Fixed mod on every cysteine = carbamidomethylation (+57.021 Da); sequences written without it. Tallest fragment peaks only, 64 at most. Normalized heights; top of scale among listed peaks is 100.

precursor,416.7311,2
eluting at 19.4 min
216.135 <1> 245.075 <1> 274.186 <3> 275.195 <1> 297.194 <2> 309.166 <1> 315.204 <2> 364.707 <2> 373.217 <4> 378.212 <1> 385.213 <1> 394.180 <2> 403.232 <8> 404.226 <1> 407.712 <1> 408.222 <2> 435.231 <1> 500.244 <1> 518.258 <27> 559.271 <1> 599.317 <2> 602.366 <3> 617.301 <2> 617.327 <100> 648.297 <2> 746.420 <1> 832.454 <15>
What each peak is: 274.186 = y2 +VR, 403.232 = y3 +E, 518.258 = y4 +D, 617.327 = y5 +V, 309.166 = y5(2+), 373.217 = y6(2+) +K, 216.135 = b2 +SK, 315.204 = b3 +V, 559.271 = b5 +DE, 500.244 = y4-H2O, 599.317 = y5-H2O, 297.194 = b3-H2O, 408.222 = precursor-NH3(2+), 832.454 = precursor, 245.075 = int(DE)
Call: SKVDEVR 99%
Modifications: none; Molecular formula: C34H61N11O13; Monoisotopic mass: 831.4450 Da; Share of listed intensity explained: 90%; Bond coverage: 5 of 6; Neutral mass: 831.448 Da; Residues whose order the peaks leave open: V6-R7

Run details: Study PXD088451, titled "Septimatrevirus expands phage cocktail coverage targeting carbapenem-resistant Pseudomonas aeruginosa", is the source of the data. The protease used was trypsin. The data come from timsTOF HT.